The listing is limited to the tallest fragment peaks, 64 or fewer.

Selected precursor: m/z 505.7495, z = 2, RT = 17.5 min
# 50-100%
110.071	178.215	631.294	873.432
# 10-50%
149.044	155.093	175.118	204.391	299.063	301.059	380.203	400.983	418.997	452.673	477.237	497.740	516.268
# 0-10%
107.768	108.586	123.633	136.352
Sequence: HK(+114.04)DGFHR
Match confidence: 99%
PTMs: a diglycine remnant of ubiquitin on K2; Chemical formula: C43H63N17O12; Precursor error: +0.2 ppm; Intensity explained: 53%; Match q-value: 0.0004; Species: Homo sapiens
Peak labels:
  110.071 Imm-H
  873.432 y6
  631.294 y5
  175.118 y1
  516.268 y4
  380.203 b2

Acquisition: In terms of species, the sample is from Homo sapiens. The sample: strain: HEK293T; material: cells; genotype: mysterin RING finger mutant (H4014N) overexpression; extract: K-ε-GG ubiquitin remnant peptide enrichment. The sample was digested using trypsin. For these measurements the instrument was Orbitrap Fusion Lumos and fragmentation was done by HCD.